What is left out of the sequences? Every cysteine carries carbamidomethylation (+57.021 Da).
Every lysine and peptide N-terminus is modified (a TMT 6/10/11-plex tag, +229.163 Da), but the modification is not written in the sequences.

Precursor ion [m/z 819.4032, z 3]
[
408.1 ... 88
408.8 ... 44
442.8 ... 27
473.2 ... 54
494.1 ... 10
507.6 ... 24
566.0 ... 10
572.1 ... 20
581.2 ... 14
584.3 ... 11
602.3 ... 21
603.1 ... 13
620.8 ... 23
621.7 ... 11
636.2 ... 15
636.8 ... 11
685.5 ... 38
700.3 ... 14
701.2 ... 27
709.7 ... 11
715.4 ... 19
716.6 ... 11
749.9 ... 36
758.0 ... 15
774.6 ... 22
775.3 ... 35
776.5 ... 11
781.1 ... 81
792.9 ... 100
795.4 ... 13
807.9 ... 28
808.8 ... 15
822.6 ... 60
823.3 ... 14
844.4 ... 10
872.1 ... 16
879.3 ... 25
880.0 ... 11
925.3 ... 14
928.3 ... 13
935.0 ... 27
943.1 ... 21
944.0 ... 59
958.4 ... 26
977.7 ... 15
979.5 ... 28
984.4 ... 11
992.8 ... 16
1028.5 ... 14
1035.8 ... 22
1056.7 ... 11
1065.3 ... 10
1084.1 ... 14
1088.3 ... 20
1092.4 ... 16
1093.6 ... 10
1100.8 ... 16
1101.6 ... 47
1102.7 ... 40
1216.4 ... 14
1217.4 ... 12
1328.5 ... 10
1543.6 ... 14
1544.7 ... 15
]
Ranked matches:
#1 KIDS[+79.9663]EEEENELEAINR (prob. 99%)
PTMs: phosphorylation on S4
Formula: C94[13C]8H169N24[15N]2O41P
Calculated monoisotopic mass: 2455.1885 Da
Mass error: -0.3 ppm
Intensity explained: 44%
Backbone bonds with an ion: 9 of 15
Order not fixed by the main ion series: K1-I2, S4-E6, A13-R16
Assignments:
408.1	b3(2+)
442.8	b4-H3PO4(2+)
473.2	y4
572.1	b6-H3PO4(2+)
584.3	y5-H2O
602.3	y5
620.8	b6(2+)
685.5	b7(2+)
700.3	b2
715.4	y6
716.6	y6 iso1
749.9	b8(2+)
758.0	b9-H3PO4(2+)
822.6	b10-H3PO4(2+)
844.4	y7
879.3	y14(2+) or b11-H3PO4(2+)
928.3	b11(2+)
944.0	b12-H3PO4(2+)
958.4	y8
992.8	b12(2+)
1035.8	b14-H3PO4(2+)
1216.4	y10
1217.4	y10 iso1
1543.6	y13-H3PO4
1544.7	y13-H3PO4 iso1

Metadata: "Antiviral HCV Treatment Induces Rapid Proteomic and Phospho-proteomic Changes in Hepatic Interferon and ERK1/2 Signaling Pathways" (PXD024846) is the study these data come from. The sample analysed here came from Homo sapiens. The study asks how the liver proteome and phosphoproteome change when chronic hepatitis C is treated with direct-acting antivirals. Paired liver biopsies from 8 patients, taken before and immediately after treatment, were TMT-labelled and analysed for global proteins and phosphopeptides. Recorded for this sample: material: liver biopsy; clinical group: chronic hepatitis C virus infection; treatment: before and after direct-acting antiviral therapy mixed in TMT plex. Recorded on Orbitrap Fusion. Fragment m/z values are accurate only to about 0.5.